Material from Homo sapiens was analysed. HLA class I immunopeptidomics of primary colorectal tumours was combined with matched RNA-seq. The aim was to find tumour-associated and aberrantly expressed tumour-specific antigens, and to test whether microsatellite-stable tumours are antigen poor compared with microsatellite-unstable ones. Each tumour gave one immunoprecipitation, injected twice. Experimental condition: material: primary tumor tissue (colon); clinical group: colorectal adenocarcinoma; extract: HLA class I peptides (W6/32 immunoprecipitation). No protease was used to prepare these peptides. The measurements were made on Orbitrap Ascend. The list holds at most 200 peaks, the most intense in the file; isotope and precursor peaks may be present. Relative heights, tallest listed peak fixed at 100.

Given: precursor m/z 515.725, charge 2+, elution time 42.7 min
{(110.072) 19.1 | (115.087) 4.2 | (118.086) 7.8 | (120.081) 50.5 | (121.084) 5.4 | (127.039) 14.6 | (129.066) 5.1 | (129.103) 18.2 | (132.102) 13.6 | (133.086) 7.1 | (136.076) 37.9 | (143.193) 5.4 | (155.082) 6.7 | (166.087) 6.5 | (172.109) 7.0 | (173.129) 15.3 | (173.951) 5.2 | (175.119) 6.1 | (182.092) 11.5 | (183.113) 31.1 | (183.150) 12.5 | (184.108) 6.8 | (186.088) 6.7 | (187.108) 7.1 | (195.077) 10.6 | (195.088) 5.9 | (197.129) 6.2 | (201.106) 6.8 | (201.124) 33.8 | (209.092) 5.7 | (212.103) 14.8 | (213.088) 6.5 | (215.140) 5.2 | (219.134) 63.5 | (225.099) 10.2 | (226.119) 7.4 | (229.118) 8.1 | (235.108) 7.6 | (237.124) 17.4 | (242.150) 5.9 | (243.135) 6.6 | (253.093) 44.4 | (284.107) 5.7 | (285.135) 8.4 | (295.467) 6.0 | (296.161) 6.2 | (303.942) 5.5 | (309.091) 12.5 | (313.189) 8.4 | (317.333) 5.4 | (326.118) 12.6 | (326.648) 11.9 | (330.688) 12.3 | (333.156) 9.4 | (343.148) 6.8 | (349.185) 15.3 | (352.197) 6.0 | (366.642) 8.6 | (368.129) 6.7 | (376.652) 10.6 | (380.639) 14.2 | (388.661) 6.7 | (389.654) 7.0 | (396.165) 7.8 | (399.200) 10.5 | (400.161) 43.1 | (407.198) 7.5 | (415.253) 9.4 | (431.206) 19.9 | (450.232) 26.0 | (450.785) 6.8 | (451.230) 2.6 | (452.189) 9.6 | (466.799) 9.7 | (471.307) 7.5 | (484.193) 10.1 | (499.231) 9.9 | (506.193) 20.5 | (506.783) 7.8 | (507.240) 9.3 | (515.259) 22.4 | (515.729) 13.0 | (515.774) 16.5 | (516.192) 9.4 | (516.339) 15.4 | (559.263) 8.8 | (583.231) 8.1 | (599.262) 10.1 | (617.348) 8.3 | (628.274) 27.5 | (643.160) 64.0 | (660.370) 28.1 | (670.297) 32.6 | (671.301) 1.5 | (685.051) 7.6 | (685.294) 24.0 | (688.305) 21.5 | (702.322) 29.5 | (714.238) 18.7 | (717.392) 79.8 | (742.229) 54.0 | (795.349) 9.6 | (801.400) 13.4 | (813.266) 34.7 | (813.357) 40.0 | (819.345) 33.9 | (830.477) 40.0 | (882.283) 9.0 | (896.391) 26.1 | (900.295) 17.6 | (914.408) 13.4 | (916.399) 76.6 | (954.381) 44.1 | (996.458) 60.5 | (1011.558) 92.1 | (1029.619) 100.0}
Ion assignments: 237.124 y(2), 431.206 y(4), 559.263 y(5), 688.305 y(6), 819.345 y(7), 916.399 y(8), 212.103 b(2), 343.148 b(3), 670.297 y(6)-H2O, 195.077 b(2)-NH3, 326.118 b(3)-NH3, 388.661 b(7)-H2O^2, 184.108 a(2), 515.729 parent^2, 110.072 immonium H, 120.081 immonium F, 121.084 immonium F iso1, 671.301 y(6)-H2O iso1
Matches:
- NPMEQGHFA	0.99
Modified residues: none | Elemental formula: C44H63N13O14S | Explained intensity: 17% | Bonds covered: 6 of 8 | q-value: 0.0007 | Organism: Homo sapiens | Stretches of unproven order: G6-H7, F8-A9
Probably co-isolated: DHFVEGQTV, charge 2, m/z 516.24; its peaks: 118.086 y(1), 219.134 y(2), 253.093 b(2), 400.161 b(3), 499.231 b(4), 628.274 b(5), 685.294 b(6), 813.357 b(7), 914.408 b(8)